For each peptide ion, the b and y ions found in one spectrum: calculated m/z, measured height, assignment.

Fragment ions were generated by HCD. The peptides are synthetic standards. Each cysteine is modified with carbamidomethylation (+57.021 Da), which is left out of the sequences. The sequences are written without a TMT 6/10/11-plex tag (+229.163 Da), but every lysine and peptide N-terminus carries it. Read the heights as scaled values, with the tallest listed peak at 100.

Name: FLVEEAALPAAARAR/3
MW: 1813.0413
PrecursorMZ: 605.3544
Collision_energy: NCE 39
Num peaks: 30
175.119 22 y1
246.156 4 y2
272.669 2 y5++
308.188 2 y6++
356.714 100 y7++
377.239 15 b1
402.257 2 y3
413.256 17 y8++
448.775 5 y9++
473.294 4 y4
484.293 15 y10++
490.323 23 b2
544.331 6 y5
548.815 7 y11++
589.391 38 b3
613.336 6 y12++
615.369 12 y6
662.870 7 y13++
712.421 91 y7
718.434 44 b4
784.954 5 b13++
820.472 5 b14++
825.505 6 y8
847.476 50 b5
896.542 4 y9
918.513 42 b6
967.580 2 y10
989.551 42 b7
1096.622 2 y11
1102.635 5 b8

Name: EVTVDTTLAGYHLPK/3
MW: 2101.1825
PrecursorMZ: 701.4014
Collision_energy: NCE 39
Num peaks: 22
359.213 5 b1
362.239 3 y4++
376.276 13 y1
458.281 4 b2
473.328 100 y2
507.800 4 y7++
559.329 7 b3
564.342 1 y8++
586.413 17 y3
658.397 7 b4
723.471 7 y4
758.896 4 b12++
773.424 13 b5
874.472 5 b6
886.535 2 y5
943.556 3 y6
975.520 14 b7
1014.593 3 y7
1088.604 4 b8
1159.641 6 b9
1216.662 10 b10
1379.726 5 b11

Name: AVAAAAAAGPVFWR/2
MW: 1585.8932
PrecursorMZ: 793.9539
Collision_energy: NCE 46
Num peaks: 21
175.119 44 y1
301.207 100 b1
361.198 9 y2
400.276 51 b2
471.313 45 b3
508.267 5 y3
542.350 41 b4
613.387 44 b5
684.424 33 b6
704.388 3 y5
755.461 16 b7
761.409 4 y6
826.498 6 b8
832.446 3 y7
883.520 8 b9
903.484 3 y8
974.521 2 y9
1045.558 2 y10
1116.595 2 y11
1187.632 3 y12
1286.700 1 y13